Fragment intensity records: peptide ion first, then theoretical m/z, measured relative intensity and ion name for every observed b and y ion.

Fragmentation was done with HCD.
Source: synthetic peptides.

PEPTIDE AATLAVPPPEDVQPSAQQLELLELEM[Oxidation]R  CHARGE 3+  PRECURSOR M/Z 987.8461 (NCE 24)
175.119 3 y1
322.154 3 y2
357.213 4 b4
428.250 24 b5
451.197 6 y3
527.319 30 b6
564.281 7 y4
624.372 1 b7
693.324 11 y5
806.408 7 y6
836.932 14 y14²⁺
900.962 1 y15²⁺
919.492 6 y7
1048.534 8 y8
1161.618 7 y9
1169.583 8 y20²⁺
1218.110 100 y21²⁺
1267.644 4 y22²⁺
1289.677 7 y10
1417.736 1 y11
1672.857 4 y14

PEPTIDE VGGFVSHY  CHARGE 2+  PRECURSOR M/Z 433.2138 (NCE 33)
157.097 34 b2
182.081 16 y1
214.119 12 b3
319.140 100 y2
326.658 1 y5²⁺
361.187 6 b4
406.172 75 y3
505.241 24 y4
652.309 8 y5
709.330 22 y6
766.352 81 y7

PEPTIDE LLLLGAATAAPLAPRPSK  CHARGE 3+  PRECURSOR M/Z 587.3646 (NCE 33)
227.175 72 b2
331.198 2 y3
340.259 25 b3
433.266 20 y8²⁺
453.344 2 b4
468.785 5 y9²⁺
504.303 2 y10²⁺
554.827 4 y11²⁺
584.352 24 y5
590.346 4 y12²⁺
625.864 2 y13²⁺
654.375 15 y14²⁺
655.389 17 y6
710.917 8 y15²⁺
767.459 6 y16²⁺
768.473 9 y7
865.525 100 y8
936.562 27 y9
1007.600 15 y10
1108.647 11 y11
1179.684 4 y12
1307.743 3 y14

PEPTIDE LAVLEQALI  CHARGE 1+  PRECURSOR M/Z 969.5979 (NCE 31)
185.128 38 b2
245.186 9 y2
284.197 100 b3
397.281 29 b4
444.282 10 y4
526.324 33 b5
654.382 33 b6
725.419 80 b7
838.503 8 b8

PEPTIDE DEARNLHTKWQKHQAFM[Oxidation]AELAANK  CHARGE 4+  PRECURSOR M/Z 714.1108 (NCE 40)
147.113 100 y1
245.077 32 b2
261.156 76 y2
332.193 35 y3
403.230 27 y4
418.704 40 b7²⁺
469.228 32 b8²⁺
472.215 17 b4
516.314 21 y5
533.275 17 b9²⁺
586.258 54 b5
615.315 17 b15³⁺
626.315 23 b10²⁺
664.338 16 b16³⁺
673.347 14 y17³⁺
690.344 23 b11²⁺
699.342 96 b6
716.394 18 y7
754.392 16 b12²⁺
836.401 57 b7
841.417 13 b21³⁺
863.429 14 y8
922.469 11 b15²⁺
937.449 20 b8
1065.544 20 b9

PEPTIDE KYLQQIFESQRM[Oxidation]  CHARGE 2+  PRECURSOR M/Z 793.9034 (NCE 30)
166.053 57 y1
292.166 39 b2
405.250 32 b3
450.213 7 y3
533.308 11 b4
537.245 39 y4
661.367 11 b5
666.288 32 y5
711.380 25 b11²⁺
774.451 25 b6
813.356 100 y6
921.519 7 b7
926.440 54 y7
1050.562 14 b8
1054.499 54 y8
1137.594 7 b9
1182.557 39 y9
1295.641 46 y10
1458.705 14 y11

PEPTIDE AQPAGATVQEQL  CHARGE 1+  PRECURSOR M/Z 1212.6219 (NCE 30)
200.103 21 b2
260.160 10 y2
297.156 57 b3
496.251 24 b6
517.262 13 y4
597.299 25 b7
696.367 27 b8
824.426 12 b9
953.469 13 b10
1013.526 100 y10

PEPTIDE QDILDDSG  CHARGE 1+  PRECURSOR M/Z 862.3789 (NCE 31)
244.093 81 b2
357.177 100 b3
393.125 5 y4
470.261 7 b4
585.288 5 b5
700.315 7 b6

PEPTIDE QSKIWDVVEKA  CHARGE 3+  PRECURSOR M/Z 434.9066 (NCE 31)
218.150 85 y2
223.634 7 y4²⁺
273.168 8 y5²⁺
344.193 6 b3
347.193 54 y3
429.229 49 b7²⁺
446.261 100 y4
457.277 9 b4
545.329 35 y5
660.356 30 y6
758.383 14 b6
846.436 13 y7

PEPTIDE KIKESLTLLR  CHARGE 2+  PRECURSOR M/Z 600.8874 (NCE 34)
175.119 79 y1
242.186 35 b2
288.203 21 y2
370.281 6 b3
401.287 6 y3
480.298 59 y8²⁺
499.324 6 b4
502.335 15 y4
536.840 3 y9²⁺
615.419 12 y5
702.451 65 y6
831.493 88 y7
959.588 100 y8
1072.672 26 y9

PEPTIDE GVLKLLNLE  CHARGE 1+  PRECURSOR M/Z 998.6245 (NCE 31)
157.097 6 b2
270.181 28 b3
398.276 22 b4
511.360 100 b5
624.444 70 b6
729.451 21 y6
738.487 23 b7
842.535 11 y7
851.571 29 b8

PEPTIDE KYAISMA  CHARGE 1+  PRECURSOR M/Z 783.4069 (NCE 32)
221.095 14 y2
292.166 15 b2
308.127 20 y3
363.203 43 b3
421.212 10 y4
476.287 100 b4
492.249 12 y5
563.319 37 b5
655.312 8 y6
694.359 59 b6